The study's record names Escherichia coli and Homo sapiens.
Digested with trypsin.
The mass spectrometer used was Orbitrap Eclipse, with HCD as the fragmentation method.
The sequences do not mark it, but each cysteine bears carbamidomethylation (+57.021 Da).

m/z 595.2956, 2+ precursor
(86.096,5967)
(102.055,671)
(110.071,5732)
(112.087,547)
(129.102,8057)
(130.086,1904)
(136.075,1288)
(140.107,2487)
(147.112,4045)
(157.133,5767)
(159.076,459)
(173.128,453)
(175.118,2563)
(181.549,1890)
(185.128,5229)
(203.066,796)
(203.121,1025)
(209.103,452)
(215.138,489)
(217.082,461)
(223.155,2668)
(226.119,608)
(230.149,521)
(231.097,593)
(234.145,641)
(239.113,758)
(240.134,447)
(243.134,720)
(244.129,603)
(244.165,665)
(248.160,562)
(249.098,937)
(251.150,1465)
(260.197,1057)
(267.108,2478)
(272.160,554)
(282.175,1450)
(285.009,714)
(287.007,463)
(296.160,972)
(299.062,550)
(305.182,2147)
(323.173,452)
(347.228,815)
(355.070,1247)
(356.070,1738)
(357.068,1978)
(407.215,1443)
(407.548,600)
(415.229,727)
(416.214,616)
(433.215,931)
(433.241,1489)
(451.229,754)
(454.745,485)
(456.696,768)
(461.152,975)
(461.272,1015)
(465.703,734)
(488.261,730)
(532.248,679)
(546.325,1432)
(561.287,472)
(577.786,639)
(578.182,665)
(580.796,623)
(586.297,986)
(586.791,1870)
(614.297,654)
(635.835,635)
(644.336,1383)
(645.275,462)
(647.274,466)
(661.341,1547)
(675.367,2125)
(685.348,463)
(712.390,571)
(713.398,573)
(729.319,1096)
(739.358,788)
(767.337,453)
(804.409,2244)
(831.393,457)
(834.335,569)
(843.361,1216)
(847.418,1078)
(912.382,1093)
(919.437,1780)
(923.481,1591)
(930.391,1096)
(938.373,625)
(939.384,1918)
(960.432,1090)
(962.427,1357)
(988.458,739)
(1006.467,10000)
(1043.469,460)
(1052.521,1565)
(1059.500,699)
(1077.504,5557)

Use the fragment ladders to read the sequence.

Charge 2+ and m/z 595.2956 put the neutral mass of the precursor at 1188.577 Da.

y-ion series, C-terminus onward, starting at 19.018 (water plus a proton):
y1 147.112: +128.094 = K
y2 260.197: +113.085 = L/I
y3 347.228: +87.031 = S
y4 461.272: +114.044 = N
y6 739.358: +278.086 = possibly D + Y, or M + M(+15.99) (order not shown)
y? 923.481: +184.123 = possibly A + L/I (order not shown)
y? 1052.521: +129.040 = E
The last y ion falls 137.06 short of MH+, which corresponds to H

Stepping through the b ions from the N-terminus, beginning from a proton (1.007):
b2 267.108: +266.101 = possibly E + H (order not shown)
b? 451.229: +184.121 = possibly A + L/I (order not shown)
b? 614.297: +163.068 = Y
b? 729.319: +115.022 = D
b? 843.361: +114.042 = N
b? 930.391: +87.030 = S
b? 1043.469: +113.078 = L/I
From the last b ion to the whole peptide (MH+ - H2O): 128.10 = K

Result: HE<gap 184.121>YDNSLK, incomplete where a mass is shown. Mass does not tell L from I, so L stands for either.

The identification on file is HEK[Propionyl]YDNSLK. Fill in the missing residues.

184.121: K[Propionyl], 184.121 by calculation
Calculated mass 1188.578 Da; observed 1188.577 Da.

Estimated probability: 90%
Interpreted peaks:
- 129.10: y1-H2O
- 86.10: immonium L/I
- 110.07: immonium H
- 147.11: y1
- 267.11: b2
- 130.09: y1-NH3
- 923.48: y7
- 1052.52: y8
- 136.08: immonium Y
- 843.36: b6
- 729.32: b5
- 930.39: b7
- 912.38: b7-H2O
- 260.20: y2
- 461.27: y4
- 586.30: a4
- 249.10: b2-H2O
- 433.22: b3-H2O
- 347.23: y3
- 739.36: y6
- 456.70: b7-H2O 2+
- 239.11: a2
- 451.23: b3
- 465.70: b7 2+
- 102.06: immonium E
- 614.30: b4
- 1043.47: b8